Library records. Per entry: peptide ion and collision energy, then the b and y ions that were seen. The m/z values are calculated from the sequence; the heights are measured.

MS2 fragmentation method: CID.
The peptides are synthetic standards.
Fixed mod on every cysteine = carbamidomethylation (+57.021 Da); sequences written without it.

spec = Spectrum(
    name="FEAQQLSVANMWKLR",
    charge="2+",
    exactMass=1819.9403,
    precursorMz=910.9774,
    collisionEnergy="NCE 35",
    peakList=[(277.118, 7, "b2"), (288.203, 5, "y2"), (348.155, 9, "b3"), (416.298, 10, "y3"), (476.214, 5, "b4"), (509.287, 1, "y8(2+)"), (602.377, 19, "y4"), (604.273, 7, "b5"), (609.345, 2, "y10(2+)"), (673.374, 8, "y11(2+)"), (717.357, 10, "b6"), (733.418, 13, "y5"), (737.403, 9, "y12(2+)"), (767.380, 1, "b13(2+)"), (772.922, 31, "y13(2+)"), (804.389, 4, "b7"), (823.922, 1, "b14(2+)"), (837.443, 7, "y14(2+)"), (847.461, 36, "y6"), (903.457, 5, "b8"), (918.498, 47, "y7"), (974.494, 3, "b9"), (1017.566, 28, "y8"), (1088.537, 6, "b10"), (1104.598, 100, "y9"), (1217.682, 45, "y10"), (1219.578, 13, "b11"), (1345.741, 21, "y11"), (1405.657, 1, "b12"), (1473.799, 3, "y12"), (1533.752, 1, "b13"), (1544.837, 2, "y13"), (1646.836, 6, "b14"), (1673.879, 1, "y14")]
)

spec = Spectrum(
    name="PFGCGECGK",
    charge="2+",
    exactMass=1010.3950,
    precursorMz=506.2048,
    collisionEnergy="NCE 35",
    peakList=[(147.113, 1, "y1"), (204.134, 2, "y2"), (245.128, 18, "b2"), (247.107, 1, "y4(2+)"), (302.150, 5, "b3"), (355.633, 1, "y6(2+)"), (364.165, 10, "y3"), (384.144, 1, "y7(2+)"), (457.678, 8, "y8(2+)"), (462.181, 7, "b4"), (493.208, 2, "y4"), (519.202, 1, "b5"), (550.229, 11, "y5"), (648.245, 6, "b6"), (710.260, 8, "y6"), (767.281, 100, "y7"), (808.275, 2, "b7"), (865.297, 2, "b8"), (914.349, 26, "y8")]
)

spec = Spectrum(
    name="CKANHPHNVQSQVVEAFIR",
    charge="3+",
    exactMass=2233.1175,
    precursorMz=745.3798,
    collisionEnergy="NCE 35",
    peakList=[(218.139, 1, "y3(2+)"), (237.610, 1, "b4(2+)"), (288.203, 4, "y2"), (289.133, 3, "b2"), (306.140, 1, "b5(2+)"), (318.179, 1, "y5(2+)"), (360.170, 7, "b3"), (367.713, 2, "y6(2+)"), (417.248, 5, "y7(2+)"), (423.195, 15, "b7(2+)"), (435.271, 8, "y3"), (474.213, 10, "b4"), (480.217, 10, "b8(2+)"), (481.277, 5, "y8(2+)"), (506.309, 28, "y4"), (529.751, 30, "b9(2+)"), (588.822, 5, "y10(2+)"), (593.780, 25, "b10(2+)"), (611.272, 48, "b5"), (635.351, 32, "y5"), (637.296, 20, "b11(2+)"), (638.356, 13, "y11(2+)"), (695.378, 4, "y12(2+)"), (701.326, 72, "b12(2+)"), (708.325, 10, "b6"), (734.420, 100, "y6"), (750.860, 2, "b13(2+)"), (763.907, 10, "y13(2+)"), (800.394, 31, "b14(2+)"), (812.434, 77, "y14(2+)"), (833.488, 39, "y7"), (845.384, 13, "b7"), (864.915, 12, "b15(2+)"), (880.963, 5, "y15(2+)"), (900.434, 9, "b16(2+)"), (937.985, 16, "y16(2+)"), (959.426, 7, "b8"), (961.547, 22, "y8"), (973.968, 41, "b17(2+)"), (1030.510, 11, "b18(2+)"), (1048.579, 41, "y9"), (1058.495, 9, "b9"), (1176.637, 23, "y10"), (1186.553, 2, "b10"), (1273.585, 1, "b11"), (1275.706, 5, "y11"), (1389.749, 4, "y12"), (1401.644, 1, "b12"), (1500.712, 1, "b13"), (1526.807, 1, "y13"), (1623.860, 1, "y14")]
)

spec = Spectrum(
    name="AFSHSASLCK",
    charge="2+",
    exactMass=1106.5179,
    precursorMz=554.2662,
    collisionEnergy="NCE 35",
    peakList=[(219.113, 9, "b2"), (301.140, 1, "b6(2+)"), (306.145, 3, "b3"), (307.143, 15, "y2"), (333.168, 1, "y6(2+)"), (344.656, 10, "b7(2+)"), (401.697, 45, "y7(2+)"), (420.228, 8, "y3"), (443.204, 17, "b4"), (445.213, 100, "y8(2+)"), (481.213, 2, "b9(2+)"), (507.260, 14, "y4"), (518.748, 23, "y9(2+)"), (530.236, 16, "b5"), (578.297, 27, "y5"), (601.273, 9, "b6"), (665.329, 58, "y6"), (688.305, 5, "b7"), (801.389, 11, "b8"), (802.388, 21, "y7"), (889.420, 35, "y8"), (961.420, 23, "b9"), (1036.488, 1, "y9")]
)

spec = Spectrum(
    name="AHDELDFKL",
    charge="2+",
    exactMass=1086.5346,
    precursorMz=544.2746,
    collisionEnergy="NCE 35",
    peakList=[(209.103, 25, "b2"), (227.090, 1, "b4(2+)"), (260.197, 7, "y2"), (261.650, 1, "y4(2+)"), (318.192, 1, "y5(2+)"), (324.130, 7, "b3"), (407.265, 83, "y3"), (414.680, 1, "b7(2+)"), (453.173, 7, "b4"), (478.727, 13, "b8(2+)"), (508.756, 20, "y8(2+)"), (522.292, 7, "y4"), (566.257, 11, "b5"), (635.376, 6, "y5"), (681.284, 100, "b6"), (764.419, 9, "y6"), (828.352, 61, "b7"), (879.446, 50, "y7"), (956.447, 6, "b8"), (1016.505, 1, "y8")]
)

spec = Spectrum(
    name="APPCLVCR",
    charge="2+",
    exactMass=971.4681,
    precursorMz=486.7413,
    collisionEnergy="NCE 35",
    peakList=[(169.097, 12, "b2"), (175.119, 2, "y1"), (266.150, 1, "b3"), (274.155, 1, "y4(2+)"), (335.150, 5, "y2"), (354.170, 1, "y5(2+)"), (402.696, 64, "y6(2+)"), (426.181, 3, "b4"), (434.218, 5, "y3"), (451.223, 76, "y7(2+)"), (539.265, 4, "b5"), (547.302, 4, "y4"), (638.333, 5, "b6"), (707.333, 4, "y5"), (798.364, 3, "b7"), (804.385, 100, "y6"), (901.438, 1, "y7")]
)